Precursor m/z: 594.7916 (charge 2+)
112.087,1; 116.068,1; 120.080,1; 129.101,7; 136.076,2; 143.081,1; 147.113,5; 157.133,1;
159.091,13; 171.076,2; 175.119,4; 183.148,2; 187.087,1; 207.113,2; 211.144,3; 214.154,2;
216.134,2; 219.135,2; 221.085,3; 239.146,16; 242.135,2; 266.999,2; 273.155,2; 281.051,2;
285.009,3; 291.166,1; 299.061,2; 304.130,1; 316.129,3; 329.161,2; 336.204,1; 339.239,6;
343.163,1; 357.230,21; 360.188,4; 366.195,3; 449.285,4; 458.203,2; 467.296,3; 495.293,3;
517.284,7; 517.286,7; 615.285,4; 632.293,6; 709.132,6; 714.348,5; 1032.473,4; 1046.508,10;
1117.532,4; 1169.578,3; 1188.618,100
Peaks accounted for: imm(R-NH3) 112.087; b2 143.081; imm(W) 159.091; y1 175.119; b3 329.161; y6(2+) 366.195; b4 458.203; y4 517.284; y5-NH3 615.285; y6-NH3 714.348; y8 1046.508; y9 1117.532
Plausible peptides:
1) AAWEVDEGRR 99%
Modifications: none; Theoretical neutral mass: 1187.5683 Da; Mass error: +0.3 ppm; Matched intensity: 19%; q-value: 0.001; Measured neutral mass: 1187.569 Da

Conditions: Biological source: Acipenser baerii. Proteins were digested with trypsin. The instrument used was Orbitrap Exploris 480.